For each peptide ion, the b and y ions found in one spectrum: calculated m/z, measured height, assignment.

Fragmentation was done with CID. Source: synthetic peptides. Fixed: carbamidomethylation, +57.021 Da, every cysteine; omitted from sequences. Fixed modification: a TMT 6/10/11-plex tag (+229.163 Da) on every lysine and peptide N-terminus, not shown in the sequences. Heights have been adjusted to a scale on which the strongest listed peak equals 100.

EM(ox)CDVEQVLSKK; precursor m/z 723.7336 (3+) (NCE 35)
• 376.2757  67 y1
• 467.3285  33 y4^2+
• 516.8627  33 y5^2+
• 580.8920  67 y6^2+
• 694.9475  100 y8^2+
• 781.3058  33 b4
• 820.5657  67 y3
• 897.4625  33 b11^2+
• 933.6497  33 y4
• 1009.4168  33 b6

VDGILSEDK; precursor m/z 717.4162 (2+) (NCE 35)
• 329.2386  13 b1
• 376.2757  67 y1
• 444.2656  100 b2
• 491.3027  20 y2
• 501.2870  40 b3
• 614.3711  47 b4
• 620.3453  13 y3
• 707.3773  33 y4
• 727.4551  20 b5
• 814.4872  7 b6
• 820.4614  33 y5
• 943.5298  13 b7
• 990.5669  80 y7
• 1058.5568  73 b8
• 1105.5939  27 y8

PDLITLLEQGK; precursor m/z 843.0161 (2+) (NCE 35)
• 376.2757  13 y1
• 433.2972  22 y2
• 442.2499  100 b2
• 555.3340  46 b3
• 561.3558  34 y3
• 668.4180  51 b4
• 690.3984  37 y4
• 769.4657  26 b5
• 803.4824  54 y5
• 882.5498  32 b6
• 916.5665  26 y6
• 995.6339  37 b7
• 1017.6142  72 y7
• 1124.6764  32 b8
• 1130.6982  34 y8
• 1243.7823  76 y9
• 1252.7350  15 b9
• 1309.7565  6 b10
• 1358.8092  5 y10

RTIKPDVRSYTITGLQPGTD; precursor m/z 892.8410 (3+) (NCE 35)
• 389.1667  7 y4
• 585.3740  18 b6^2+
• 600.4031  2 b3
• 704.8570  2 y13^2+
• 712.9587  5 b8^2+
• 754.3912  6 y14^2+
• 756.4747  1 b9^2+
• 788.3785  1 y8
• 811.9047  2 y15^2+
• 838.0064  1 b10^2+
• 860.4310  13 y16^2+
• 945.0723  3 b12^2+
• 995.5961  2 b13^2+
• 1024.1068  4 b14^2+
• 1080.6489  17 b15^2+
• 1144.6782  100 b16^2+
• 1146.1259  19 y19^2+
• 1169.7407  7 b6
• 1221.7153  2 b18^2+
• 1252.6056  1 y12
• 1507.7751  5 y14

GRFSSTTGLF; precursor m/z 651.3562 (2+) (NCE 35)
• 279.1703  4 y2
• 287.1917  2 b1
• 336.1918  1 y3
• 382.7163  5 b5^2+
• 433.2401  9 b6^2+
• 437.2395  1 y4
• 443.2928  7 b2
• 483.7639  18 b7^2+
• 512.2747  64 b8^2+
• 538.2871  4 y5
• 568.8167  100 b9^2+
• 590.3612  3 b3
• 625.3192  2 y6
• 677.3932  2 b4
• 764.4252  2 b5
• 859.4196  3 y8
• 865.4730  3 b6
• 966.5206  3 b7
• 1015.5208  2 y9
• 1023.5421  20 b8
• 1136.6261  9 b9

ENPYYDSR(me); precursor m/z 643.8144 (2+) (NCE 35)
• 276.1666  52 y2
• 359.2128  5 b1
• 473.2557  9 b2
• 733.3718  5 b4
• 814.3730  7 y6
• 896.4351  4 b5
• 928.4159  6 y7
• 1011.4621  100 b6
• 1098.4941  3 b7